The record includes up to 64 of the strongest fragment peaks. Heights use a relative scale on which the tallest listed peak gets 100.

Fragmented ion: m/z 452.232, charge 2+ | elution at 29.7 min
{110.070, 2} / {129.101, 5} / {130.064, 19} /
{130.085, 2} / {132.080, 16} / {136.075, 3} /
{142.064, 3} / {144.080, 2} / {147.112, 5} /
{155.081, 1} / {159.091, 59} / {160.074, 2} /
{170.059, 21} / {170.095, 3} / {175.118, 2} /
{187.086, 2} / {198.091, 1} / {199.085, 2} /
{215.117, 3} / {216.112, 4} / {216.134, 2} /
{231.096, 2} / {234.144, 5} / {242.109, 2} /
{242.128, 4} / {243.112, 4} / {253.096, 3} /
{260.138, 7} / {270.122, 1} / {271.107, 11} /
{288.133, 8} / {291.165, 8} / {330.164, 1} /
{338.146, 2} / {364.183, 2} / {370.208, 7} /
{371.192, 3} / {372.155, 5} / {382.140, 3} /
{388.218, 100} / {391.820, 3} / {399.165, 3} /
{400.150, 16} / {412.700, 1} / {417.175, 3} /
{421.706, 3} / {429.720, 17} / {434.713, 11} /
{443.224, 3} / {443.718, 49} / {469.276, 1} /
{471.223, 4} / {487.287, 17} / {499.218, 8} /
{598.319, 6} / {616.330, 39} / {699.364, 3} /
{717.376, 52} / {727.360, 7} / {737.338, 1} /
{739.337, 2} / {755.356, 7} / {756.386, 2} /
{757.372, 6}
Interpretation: WTEVPGSK (prob. 99%)
Elemental formula: C41H62N10O13 | Monoisotopic mass: 902.4498 Da | Share of listed intensity explained: 66% | Bond coverage: 7 of 7 | Stretches of unproven order: none
Interpreted peaks: 129.101 is y(1)-H2O+, 130.085 is y(1)-NH3+, 147.112 is y(1)+, 155.081 is int PG, 159.091 is immonium W, 216.134 is y(2)-H2O+, 231.096 is int TE, 234.144 is y(2)+, 260.138 is a(2)+, 270.122 is b(2)-H2O+, 288.133 is b(2)+, 291.165 is y(3)+, 330.164 is int TEV, 370.208 is y(4)-H2O+, 371.192 is y(4)-NH3+, 388.218 is y(4)+, 399.165 is b(3)-H2O+, 417.175 is b(3)+, 443.224 is prec-H2O++, 443.718 is prec-NH3++, 469.276 is y(5)-H2O+, 487.287 is y(5)+, 598.319 is y(6)-H2O+, 616.330 is y(6)+, 699.364 is y(7)-H2O+, 717.376 is y(7)+, 739.337 is b(7)-H2O+

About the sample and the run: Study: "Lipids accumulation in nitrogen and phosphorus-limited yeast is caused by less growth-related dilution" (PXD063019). The study's record names Yarrowia lipolytica and Rhodotorula toruloides. The study tests whether lipid accumulation in nitrogen- or phosphorus-limited oleaginous yeasts comes from higher lipid biosynthetic flux or from less dilution by growth, using 13C-glucose tracing and quantitative proteomics in Rhodotorula toruloides and Yarrowia lipolytica. These runs are label-free, absolute-quantification proteomics of R. toruloides lysate spiked with the UPS2 standard and fractionated by reverse-phase HPLC. The sample: strain: IFO0880; material: cells; method: label-free data-dependent acquisition, Orbitrap Fusion Lumos. The enzyme used for digestion was trypsin. For these spectra the fragmentation method was HCD.